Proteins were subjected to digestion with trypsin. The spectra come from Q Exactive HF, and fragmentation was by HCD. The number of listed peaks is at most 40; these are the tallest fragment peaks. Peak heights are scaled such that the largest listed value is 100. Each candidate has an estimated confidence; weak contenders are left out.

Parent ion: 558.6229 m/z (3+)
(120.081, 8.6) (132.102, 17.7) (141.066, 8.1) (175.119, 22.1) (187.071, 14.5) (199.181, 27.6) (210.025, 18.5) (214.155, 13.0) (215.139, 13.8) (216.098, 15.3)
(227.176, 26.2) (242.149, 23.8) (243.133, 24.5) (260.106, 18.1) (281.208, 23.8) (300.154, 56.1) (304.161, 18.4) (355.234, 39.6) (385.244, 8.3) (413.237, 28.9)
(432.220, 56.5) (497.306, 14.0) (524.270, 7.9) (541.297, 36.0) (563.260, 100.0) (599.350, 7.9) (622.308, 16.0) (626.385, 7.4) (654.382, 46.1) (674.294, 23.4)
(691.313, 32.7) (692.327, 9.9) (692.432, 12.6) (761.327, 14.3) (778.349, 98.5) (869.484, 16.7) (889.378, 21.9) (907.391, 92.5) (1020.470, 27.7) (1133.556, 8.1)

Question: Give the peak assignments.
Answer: 175.119: y1, 187.071: b2, 199.181: int(LL-CO), 214.155: int(LQ-CO), 215.139: int(LE-CO), 216.098: int(SQ), 227.176: int(LL), 242.149: int(LQ), 243.133: int(LE), 260.106: int(QM), 300.154: b3, 304.161: y2, 355.234: int(LLQ), 385.244: a4, 413.237: b4, 432.220: y3, 524.270: b5-NH3, 541.297: b5, 563.260: y4, 622.308: y10-H2O^2, 626.385: a6, 654.382: b6, 674.294: y5-NH3, 691.313: y5, 761.327: y6-NH3, 778.349: y6, 889.378: y7-H2O, 907.391: y7, 1020.470: y8, 1133.556: y9

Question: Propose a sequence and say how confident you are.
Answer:
* ADLLQLLESQMQER (confidence 99%)

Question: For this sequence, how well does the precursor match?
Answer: Theoretical m/z 558.6224; mass error +0.9 ppm.

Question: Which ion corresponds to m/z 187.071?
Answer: What appears at m/z 187.071 is b2, namely the first 2 residues (AD), charge 1+.

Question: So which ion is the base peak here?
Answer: At m/z 563.260 the ion is y4, which denotes the last 4 residues (MQER), charge 1+.